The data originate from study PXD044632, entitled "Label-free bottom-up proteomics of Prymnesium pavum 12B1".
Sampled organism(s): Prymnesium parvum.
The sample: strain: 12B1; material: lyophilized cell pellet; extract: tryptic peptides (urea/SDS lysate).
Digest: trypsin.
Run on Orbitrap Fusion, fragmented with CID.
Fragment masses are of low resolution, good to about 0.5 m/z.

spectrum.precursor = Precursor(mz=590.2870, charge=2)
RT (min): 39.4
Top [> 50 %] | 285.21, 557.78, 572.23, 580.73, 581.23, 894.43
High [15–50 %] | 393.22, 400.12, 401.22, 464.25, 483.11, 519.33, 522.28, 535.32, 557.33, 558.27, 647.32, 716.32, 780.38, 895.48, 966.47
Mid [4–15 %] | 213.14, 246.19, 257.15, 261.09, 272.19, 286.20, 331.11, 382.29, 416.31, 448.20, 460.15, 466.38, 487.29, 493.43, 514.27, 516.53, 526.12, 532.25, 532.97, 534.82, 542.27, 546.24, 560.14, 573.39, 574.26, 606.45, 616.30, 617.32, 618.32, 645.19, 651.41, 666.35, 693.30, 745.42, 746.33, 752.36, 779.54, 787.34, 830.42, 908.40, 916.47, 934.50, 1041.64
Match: AAAADSSAAAFAR, 0.99
Matched intensity: 35% | Bond coverage: 10 of 12 | Species: Prymnesium parvum | Order taken from the database: A12-R13
Assigned peaks: y2 at 246.19, y3 at 393.22, y4 at 464.25, y5 at 535.32, y6 at 606.45, y7 at 693.30, y8 at 780.38, y9²⁺ at 448.20, y10 at 966.47, y11²⁺ at 519.33, b4 at 285.21, b5 at 400.12, b6 at 487.29, b8 at 645.19, b9 at 716.32, b10 at 787.34, b11 at 934.50, b11-H2O at 916.47, a4 at 257.15, precursor-H2O²⁺ at 581.23